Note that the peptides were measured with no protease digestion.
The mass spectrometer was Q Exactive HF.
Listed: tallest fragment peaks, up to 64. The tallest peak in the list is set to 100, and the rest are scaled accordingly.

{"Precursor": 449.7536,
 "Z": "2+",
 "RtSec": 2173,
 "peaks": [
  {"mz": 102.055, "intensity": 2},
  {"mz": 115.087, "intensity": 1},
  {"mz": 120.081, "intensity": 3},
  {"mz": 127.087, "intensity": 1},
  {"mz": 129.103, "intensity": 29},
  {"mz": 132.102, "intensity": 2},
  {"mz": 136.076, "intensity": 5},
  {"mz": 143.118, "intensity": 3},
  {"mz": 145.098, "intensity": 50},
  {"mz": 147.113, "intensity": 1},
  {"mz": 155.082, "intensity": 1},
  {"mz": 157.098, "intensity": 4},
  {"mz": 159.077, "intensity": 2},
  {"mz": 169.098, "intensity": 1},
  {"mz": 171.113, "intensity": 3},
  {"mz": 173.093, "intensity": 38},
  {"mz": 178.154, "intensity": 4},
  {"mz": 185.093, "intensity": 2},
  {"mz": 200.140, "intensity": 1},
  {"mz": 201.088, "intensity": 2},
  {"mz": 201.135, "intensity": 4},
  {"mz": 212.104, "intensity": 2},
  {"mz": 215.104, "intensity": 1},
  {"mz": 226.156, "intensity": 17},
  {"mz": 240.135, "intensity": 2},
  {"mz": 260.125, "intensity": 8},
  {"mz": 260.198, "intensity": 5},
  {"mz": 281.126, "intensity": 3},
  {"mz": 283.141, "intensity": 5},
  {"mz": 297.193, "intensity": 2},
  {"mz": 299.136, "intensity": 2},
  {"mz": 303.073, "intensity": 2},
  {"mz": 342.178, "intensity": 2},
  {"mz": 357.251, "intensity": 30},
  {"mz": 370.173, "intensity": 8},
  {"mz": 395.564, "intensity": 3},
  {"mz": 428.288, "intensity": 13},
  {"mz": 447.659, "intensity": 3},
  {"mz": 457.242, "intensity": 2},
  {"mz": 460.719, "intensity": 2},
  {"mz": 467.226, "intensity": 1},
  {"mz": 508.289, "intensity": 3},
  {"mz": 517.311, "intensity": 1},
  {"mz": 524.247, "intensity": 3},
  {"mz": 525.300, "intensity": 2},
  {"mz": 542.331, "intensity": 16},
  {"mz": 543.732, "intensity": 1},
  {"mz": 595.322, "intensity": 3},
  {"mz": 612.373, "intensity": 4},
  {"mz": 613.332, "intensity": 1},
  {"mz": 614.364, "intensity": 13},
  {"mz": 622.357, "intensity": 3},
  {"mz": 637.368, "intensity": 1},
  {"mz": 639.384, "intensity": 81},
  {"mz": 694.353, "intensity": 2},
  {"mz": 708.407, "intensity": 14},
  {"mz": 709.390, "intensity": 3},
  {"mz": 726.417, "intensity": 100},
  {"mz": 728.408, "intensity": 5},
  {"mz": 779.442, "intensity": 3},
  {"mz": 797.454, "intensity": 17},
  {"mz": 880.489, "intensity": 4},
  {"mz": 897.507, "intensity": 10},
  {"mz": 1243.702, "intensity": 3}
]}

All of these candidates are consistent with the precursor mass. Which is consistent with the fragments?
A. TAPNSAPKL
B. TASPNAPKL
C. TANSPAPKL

Best fit: B
Matching the b and y ions to the spectrum gives 7 for A, 10 for B and 8 for C.

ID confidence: firm
Peak labels:
| m/z | ion |
|---|---|
| 132.10 | y1 |
| 145.10 | a2 |
| 155.08 | b2-H2O |
| 157.10 | internal SP-CO |
| 159.08 | internal AS |
| 169.10 | internal AP |
| 173.09 | b2 |
| 185.09 | internal SP |
| 212.10 | internal PN |
| 226.16 | internal PK |
| 260.13 | b3 |
| 260.20 | y2 |
| 281.13 | internal SPN-H2O |
| 283.14 | internal PNA |
| 297.19 | internal APK |
| 299.14 | internal SPN |
| 357.25 | y3 |
| 370.17 | internal ASPN |
| 428.29 | y4 |
| 508.29 | internal PNAPK |
| 524.25 | b6-H2O |
| 525.30 | y5-NH3 |
| 542.33 | y5 |
| 622.36 | y6-NH3 |
| 639.38 | y6 |
| 708.41 | y7-H2O |
| 709.39 | y7-NH3 |
| 726.42 | y7 |
| 779.44 | y8-H2O |
| 797.45 | y8 |